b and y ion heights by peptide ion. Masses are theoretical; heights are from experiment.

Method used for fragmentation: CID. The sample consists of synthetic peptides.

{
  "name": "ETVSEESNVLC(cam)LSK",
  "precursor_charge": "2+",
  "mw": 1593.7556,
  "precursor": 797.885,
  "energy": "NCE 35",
  "MZ": [507.260, 620.344, 1049.530, 920.487, 1265.604, 833.455, 1088.511, 1178.572, 975.427, 719.412, 682.840, 347.229, 1248.541, 1361.625, 1448.657, 633.306, 675.283, 762.315, 1364.673, 234.145, 546.241, 330.166, 417.198, 733.364, 876.358, 525.268],
  "rel_int": [9999, 7900, 6699, 6498, 4799, 3200, 2600, 2600, 2199, 2099, 1999, 1700, 1300, 1200, 1200, 900, 800, 800, 700, 500, 400, 300, 300, 300, 300, 100],
  "ann": ["y4+", "y5+", "y9+", "y8+", "y11+", "y7+", "b10+", "y10+", "b9+", "y6+", "y12++", "y3+", "b11+", "b12+", "b13+", "y11++", "b6+", "b7+", "y12+", "y2+", "b5+", "b3+", "b4+", "y13++", "b8+", "y9++"]
}

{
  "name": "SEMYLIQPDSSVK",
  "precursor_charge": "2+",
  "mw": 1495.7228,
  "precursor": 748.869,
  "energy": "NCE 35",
  "MZ": [632.325, 873.468, 760.384, 865.412, 737.354, 986.552, 624.270, 640.831, 1149.615, 511.186, 348.122, 705.353, 420.245, 1350.625, 535.272, 575.311, 1280.656, 333.213, 493.779, 962.465, 1077.492, 1164.524, 1251.556, 217.082],
  "rel_int": [9999, 6601, 5600, 4199, 3100, 3100, 3000, 1800, 1200, 900, 800, 800, 600, 600, 400, 300, 300, 200, 200, 200, 200, 200, 200, 100],
  "ann": ["y6+", "y8+", "y7+", "b7+", "b6+", "y9+", "b5+", "y11++", "y10+", "b4+", "b3+", "y12++", "y4+", "b12+", "y5+", "y10++", "y11+", "y3+", "y9++", "b8+", "b9+", "b10+", "b11+", "b2+"]
}

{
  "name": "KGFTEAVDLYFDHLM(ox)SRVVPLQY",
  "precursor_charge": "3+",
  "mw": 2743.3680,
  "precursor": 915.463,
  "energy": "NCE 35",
  "MZ": [1113.057, 520.277, 1218.125, 848.415, 1308.644, 1063.522, 948.987, 818.904, 892.422, 961.547, 1108.582, 1386.658, 679.866, 733.388, 762.362, 1091.554, 1221.666, 1282.154, 310.140, 619.345, 693.832, 810.914, 1013.988, 1056.035, 1124.562, 1156.075, 1206.599, 1271.631, 1280.133, 563.282, 737.380, 874.515, 1006.501],
  "rel_int": [9999, 1999, 1300, 900, 900, 800, 600, 500, 500, 400, 400, 400, 300, 300, 300, 300, 300, 300, 200, 200, 200, 200, 200, 200, 200, 200, 200, 200, 200, 100, 100, 100, 100],
  "ann": ["b19++", "y4+", "b21++", "b8+", "y22++", "b18++", "y15++", "b14++", "b15++", "y8+", "y9+", "b12+", "y11++", "b7+", "b13++", "y18++", "y10+", "b22++", "y2+", "y5+", "b12++", "y13++", "b17++", "y17++", "b10+", "y19++", "y20++", "b11+", "y21++", "b5+", "y12++", "y7+", "y16++"]
}

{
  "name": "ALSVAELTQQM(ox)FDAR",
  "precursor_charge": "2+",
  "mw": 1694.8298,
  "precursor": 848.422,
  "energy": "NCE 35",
  "MZ": [1012.452, 783.345, 911.404, 655.287, 1125.536, 508.251, 1254.578, 913.499, 1188.593, 1041.557, 684.393, 785.440, 1325.615, 1450.688, 361.183, 1335.661, 571.309, 756.362, 1521.725, 246.156, 712.846, 442.266, 371.229, 663.311, 272.160, 812.904, 1424.684],
  "rel_int": [9999, 7900, 6000, 5200, 3701, 3100, 2900, 2500, 2500, 2400, 1899, 1899, 1899, 1700, 1600, 1600, 1400, 1200, 1100, 900, 600, 500, 400, 300, 200, 100, 100],
  "ann": ["y8+", "y6+", "y7+", "y5+", "y9+", "y4+", "y10+", "b9+", "b11+", "b10+", "b7+", "b8+", "y11+", "b13+", "y3+", "b12+", "b6+", "y13++", "b14+", "y2+", "y12++", "b5+", "b4+", "y11++", "b3+", "y14++", "y12+"]
}

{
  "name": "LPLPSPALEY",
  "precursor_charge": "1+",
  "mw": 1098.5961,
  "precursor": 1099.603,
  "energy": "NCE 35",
  "MZ": [918.529, 776.383, 592.298, 889.467, 789.487, 986.519, 676.403, 508.313, 679.330, 424.208, 605.366, 421.281, 324.228],
  "rel_int": [9999, 9901, 6098, 2400, 1999, 1500, 1300, 1200, 500, 300, 300, 200, 100],
  "ann": ["b9+", "y7+", "y5+", "y8+", "b8+", "y9+", "b7+", "b5+", "y6+", "y3+", "b6+", "b4+", "b3+"]
}

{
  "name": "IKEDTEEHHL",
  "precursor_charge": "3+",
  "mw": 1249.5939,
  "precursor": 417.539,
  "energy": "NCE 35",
  "MZ": [569.262, 505.215, 560.257, 383.180, 406.220, 486.256, 535.262, 358.677, 242.186, 268.135, 269.161, 716.346, 440.693, 587.304, 664.305, 203.614, 371.229, 765.353, 132.102, 243.632, 294.155, 491.727, 186.118],
  "rel_int": [9999, 8300, 4799, 4299, 1800, 1600, 1600, 900, 800, 800, 700, 600, 500, 500, 500, 400, 400, 300, 200, 200, 200, 200, 100],
  "ann": ["y9++", "y8++", "b9++", "y6++", "y3+", "b4+", "y4+", "b6++", "b2+", "y4++", "y2+", "b6+", "y7++", "b5+", "y5+", "y3++", "b3+", "y6+", "y1+", "b4++", "b5++", "b8++", "b3++"]
}

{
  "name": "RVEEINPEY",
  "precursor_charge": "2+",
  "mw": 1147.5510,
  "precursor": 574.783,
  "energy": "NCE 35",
  "MZ": [484.246, 741.389, 408.177, 967.484, 182.081, 627.346, 419.725, 522.219, 838.442, 311.124],
  "rel_int": [9999, 5800, 3999, 3701, 1700, 1000, 900, 600, 300, 200],
  "ann": ["b8++", "b6+", "y3+", "b8+", "y1+", "b5+", "b7++", "y4+", "b7+", "y2+"]
}

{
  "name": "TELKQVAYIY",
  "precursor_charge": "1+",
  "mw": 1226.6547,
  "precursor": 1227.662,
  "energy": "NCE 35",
  "MZ": [1046.588, 933.504, 770.441, 529.266, 699.404, 458.229],
  "rel_int": [9999, 6899, 1200, 200, 200, 100],
  "ann": ["b9+", "b8+", "b7+", "y4+", "b6+", "y3+"]
}